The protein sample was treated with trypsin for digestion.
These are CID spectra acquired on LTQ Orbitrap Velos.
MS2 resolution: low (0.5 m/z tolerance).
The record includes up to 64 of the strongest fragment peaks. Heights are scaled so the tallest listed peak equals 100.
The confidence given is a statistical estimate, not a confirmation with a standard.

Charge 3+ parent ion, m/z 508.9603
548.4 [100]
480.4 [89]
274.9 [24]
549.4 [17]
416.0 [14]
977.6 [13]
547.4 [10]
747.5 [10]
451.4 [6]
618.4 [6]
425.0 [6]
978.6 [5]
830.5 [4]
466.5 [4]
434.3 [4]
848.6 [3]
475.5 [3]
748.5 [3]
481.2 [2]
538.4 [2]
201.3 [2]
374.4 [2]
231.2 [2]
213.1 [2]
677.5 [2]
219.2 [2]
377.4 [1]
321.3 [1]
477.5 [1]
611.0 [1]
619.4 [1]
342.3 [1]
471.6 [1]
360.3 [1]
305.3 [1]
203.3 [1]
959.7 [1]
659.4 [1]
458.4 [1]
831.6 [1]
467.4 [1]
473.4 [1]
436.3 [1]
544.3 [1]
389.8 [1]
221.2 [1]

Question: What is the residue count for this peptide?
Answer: The peptide has 8 residues.

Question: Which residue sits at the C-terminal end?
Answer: Lysine, K.

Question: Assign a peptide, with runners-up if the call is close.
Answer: [iTRAQ8plex]-ELAETEPK[iTRAQ8plex]
Assignment confidence: high, 99%
Close rivals: n/a

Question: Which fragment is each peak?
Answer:
| m/z | ion |
|---|---|
| 274.9 | y2++ |
| 374.4 | b4++ |
| 416.0 | b5-H2O++ |
| 425.0 | b5++ |
| 434.3 | b1+ |
| 451.4 | y1+ |
| 480.4 | b6-H2O++ |
| 547.4 | b2+ |
| 548.4 | y2+ |
| 549.4 | y2+ M+1 |
| 618.4 | b3+ |
| 619.4 | b3+ M+1 |
| 747.5 | b4+ |
| 748.5 | b4+ M+1 |
| 830.5 | b5-H2O+ |
| 831.6 | b5-H2O+ M+1 |
| 848.6 | b5+ |
| 977.6 | b6+ |

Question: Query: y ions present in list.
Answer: y1 and y2.

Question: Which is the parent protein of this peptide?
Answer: Structural maintenance of chromosomes protein 3 (Smc3, P97690, Rattus norvegicus), residues 343 to 350 (not unique: other genes encoding it, 1).

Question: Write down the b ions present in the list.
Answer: b1, b2, b3, b4, b5 and b6.

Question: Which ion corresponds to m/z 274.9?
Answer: Peak m/z 274.9 -> y2++: the last 2 residues (PK), charge 2+.